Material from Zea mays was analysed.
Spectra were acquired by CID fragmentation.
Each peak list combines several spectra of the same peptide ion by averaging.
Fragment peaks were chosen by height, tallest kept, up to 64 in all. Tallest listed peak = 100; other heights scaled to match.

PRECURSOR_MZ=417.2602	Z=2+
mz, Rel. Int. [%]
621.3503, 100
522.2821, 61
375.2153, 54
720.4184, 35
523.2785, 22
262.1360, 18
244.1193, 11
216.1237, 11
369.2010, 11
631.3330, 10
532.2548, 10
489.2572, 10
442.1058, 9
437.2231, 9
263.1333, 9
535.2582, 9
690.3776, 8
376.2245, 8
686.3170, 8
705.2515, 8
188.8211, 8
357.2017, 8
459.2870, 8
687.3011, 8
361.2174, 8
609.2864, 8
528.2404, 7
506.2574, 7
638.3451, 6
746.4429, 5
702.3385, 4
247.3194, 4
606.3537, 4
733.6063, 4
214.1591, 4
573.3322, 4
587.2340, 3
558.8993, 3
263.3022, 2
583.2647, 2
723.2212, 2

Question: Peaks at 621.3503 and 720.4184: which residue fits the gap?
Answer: Observed 99.0681, residue mass 99.0684, matched to valine (V).

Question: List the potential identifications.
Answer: IVVFLN[Deamidated]K 99%

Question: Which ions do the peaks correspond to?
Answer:
m/z 262.14: y2
m/z 357.20: y3-H2O
m/z 375.22: y3
m/z 376.22: y3+i
m/z 459.29: b4
m/z 522.28: y4
m/z 523.28: y4+i
m/z 621.35: y5
m/z 720.42: y6

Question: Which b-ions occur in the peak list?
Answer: b4.